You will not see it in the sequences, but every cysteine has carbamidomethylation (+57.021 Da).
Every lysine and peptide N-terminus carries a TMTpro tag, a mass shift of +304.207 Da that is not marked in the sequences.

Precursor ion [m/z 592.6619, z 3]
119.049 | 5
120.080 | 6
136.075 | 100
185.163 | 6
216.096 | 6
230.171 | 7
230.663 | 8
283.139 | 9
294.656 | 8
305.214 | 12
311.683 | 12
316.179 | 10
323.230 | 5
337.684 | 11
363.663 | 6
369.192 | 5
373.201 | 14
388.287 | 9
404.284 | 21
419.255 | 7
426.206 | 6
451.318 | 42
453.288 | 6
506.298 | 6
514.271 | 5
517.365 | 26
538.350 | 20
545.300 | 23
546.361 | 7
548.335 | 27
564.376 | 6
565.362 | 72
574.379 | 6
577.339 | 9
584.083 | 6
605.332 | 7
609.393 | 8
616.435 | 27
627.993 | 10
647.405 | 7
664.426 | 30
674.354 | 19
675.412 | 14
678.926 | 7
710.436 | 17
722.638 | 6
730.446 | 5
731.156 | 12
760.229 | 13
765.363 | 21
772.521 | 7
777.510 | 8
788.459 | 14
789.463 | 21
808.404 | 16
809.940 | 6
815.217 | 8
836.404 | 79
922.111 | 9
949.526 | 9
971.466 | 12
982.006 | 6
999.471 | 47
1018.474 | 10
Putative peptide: NWCAYIVNK
Chance of being right: 0.99
Modifications: only the fixed ones
Matched intensity: 50%
Cleavages seen: 8 of 8
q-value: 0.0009
Protein match: EMILIN-2 (EMILIN2, Q9BXX0)
Taxon: Homo sapiens
Precursor neutral mass: 1774.964 Da
Annotation:
451.318,y1
565.362,y2
664.426,y3
777.510,y4
419.255,b1
605.332,b2
765.363,b3
836.404,b4
999.471,b5
548.335,y2-NH3
647.405,y3-NH3
577.339,a2
808.404,a4
971.466,a5
136.075,Imm-Y
305.214,tag ion

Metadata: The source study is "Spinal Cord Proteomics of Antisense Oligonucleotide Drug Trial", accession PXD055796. The sample was obtained from Homo sapiens. Experimental condition: run type: fraction series; material: spinal cord tissue; extract: high-pH reversed-phase peptide fraction; fraction: 25. For digestion, trypsin was used. The measurements used Orbitrap Astral as the mass spectrometer and HCD for fragmentation.